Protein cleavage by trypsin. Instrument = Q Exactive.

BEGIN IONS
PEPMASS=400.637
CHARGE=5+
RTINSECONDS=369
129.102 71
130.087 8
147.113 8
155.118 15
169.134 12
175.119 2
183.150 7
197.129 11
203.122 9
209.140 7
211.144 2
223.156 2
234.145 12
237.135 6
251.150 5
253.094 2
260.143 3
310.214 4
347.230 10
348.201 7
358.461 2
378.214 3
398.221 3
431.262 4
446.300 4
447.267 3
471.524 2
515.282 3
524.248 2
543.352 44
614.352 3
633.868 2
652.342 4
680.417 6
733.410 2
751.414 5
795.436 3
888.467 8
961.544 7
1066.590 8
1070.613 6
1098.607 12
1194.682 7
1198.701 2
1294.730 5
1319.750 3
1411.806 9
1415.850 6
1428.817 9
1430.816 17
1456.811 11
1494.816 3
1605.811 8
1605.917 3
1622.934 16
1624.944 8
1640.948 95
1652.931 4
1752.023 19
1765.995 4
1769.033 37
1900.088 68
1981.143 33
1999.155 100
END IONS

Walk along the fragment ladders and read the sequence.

A neutral mass of 1998.149 Da follows from the precursor at m/z 400.637 with charge 5+.

y ladder as read from the C-terminus, with water plus a proton (19.018) as the base:
y1 147.113: +128.095 = K
y2 234.145: +87.032 = S
y3 347.230: +113.085 = L/I
y4 446.300: +99.070 = V
y5 543.352: +97.052 = P
y7 795.436: +252.084 = a gap that fits D + H (order open)
y ion 1066.590: +271.154 = unidentified residues
y ion 1194.682: +128.092 = K
y ion 1430.816: +236.134 = a gap that fits H + V (order open)
y ion 1640.948: +210.132 = a gap that fits L/I + P (order open)
y ion 1769.033: +128.085 = K
y ion 1900.088: +131.055 = M
Last y -> MH+ (whole peptide): 99.07 = V

From the N-terminus, the b series, with one proton (1.007) as its origin:
b ion 1319.750: +1318.743 = unidentified residues
b ion 1456.811: +137.061 = H
b ion 1652.931: +196.120 = a gap that fits P + V (order open)
MH+ less water exceeds the last b ion by 328.21, corresponding to unidentified residues

Between the cleavages of b 1319.750 and y 795.436, by the precursor mass: 115.02 = D

The steps fix VMK[gap 210.132][gap 236.134]K[gap 271.154]DHPVLSK, where a mass stands for residues that they leave open. Leu and Ile weigh the same, so both are written L.

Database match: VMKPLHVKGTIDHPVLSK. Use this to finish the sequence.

Gap 210.132 -> PL (210.137)
Gap 236.134 -> HV (236.127)
Gap 271.154 -> GTI (271.153)
The peptide's calculated mass is 1998.145 Da.

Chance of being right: 99%
Matched peaks: y1 (147.113); y2 (234.145); y3 (347.230); y4 (446.300); y5 (543.352); y7 (795.436); y7^2 (398.221); y10 (1066.590); y11 (1194.682); y13 (1430.816); y15 (1640.948); y16 (1769.033); y17 (1900.088); b12 (1319.750); b13 (1456.811); b15 (1652.931); y1-18 (129.102); y1-17 (130.087); y15-18 (1622.934); y16-17 (1752.023); a2 (203.122); a13 (1428.817); a15 (1624.944); precursor (1999.155); internal PV-28 (169.134); internal PL-28 (183.150); internal PV (197.129); internal HV-28 (209.140); internal PL (211.144); internal LH-28 (223.156); internal HV (237.135); internal LH (251.150); internal DH (253.094); internal MK (260.143); internal PVL (310.214); internal PLH (348.201)